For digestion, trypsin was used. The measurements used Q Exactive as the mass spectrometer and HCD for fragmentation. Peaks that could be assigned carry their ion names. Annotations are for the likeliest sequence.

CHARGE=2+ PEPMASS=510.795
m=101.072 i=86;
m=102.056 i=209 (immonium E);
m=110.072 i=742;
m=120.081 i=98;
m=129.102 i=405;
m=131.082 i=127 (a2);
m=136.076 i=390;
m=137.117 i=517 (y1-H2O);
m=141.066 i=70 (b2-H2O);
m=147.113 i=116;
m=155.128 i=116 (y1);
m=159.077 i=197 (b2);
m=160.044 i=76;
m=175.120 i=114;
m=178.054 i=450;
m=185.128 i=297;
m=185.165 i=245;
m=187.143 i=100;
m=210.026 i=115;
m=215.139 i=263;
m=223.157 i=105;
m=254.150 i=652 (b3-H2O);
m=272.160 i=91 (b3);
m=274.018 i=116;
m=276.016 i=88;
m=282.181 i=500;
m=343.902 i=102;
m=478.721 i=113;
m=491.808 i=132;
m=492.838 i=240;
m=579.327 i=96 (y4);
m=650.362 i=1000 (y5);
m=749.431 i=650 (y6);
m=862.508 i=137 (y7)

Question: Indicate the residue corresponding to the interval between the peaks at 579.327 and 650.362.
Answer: A gap of 71.035 fits alanine (A), residue mass 71.037.

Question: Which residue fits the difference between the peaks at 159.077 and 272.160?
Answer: Measured gap 113.083 versus residue mass 113.084: a match to leucine or isoleucine (L/I).

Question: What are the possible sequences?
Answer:
1. GTLVAER[Label:13C(6)15N(4)]EK[Label:13C(6)15N(2)], 99%

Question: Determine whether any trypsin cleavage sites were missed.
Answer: The peptide contains none.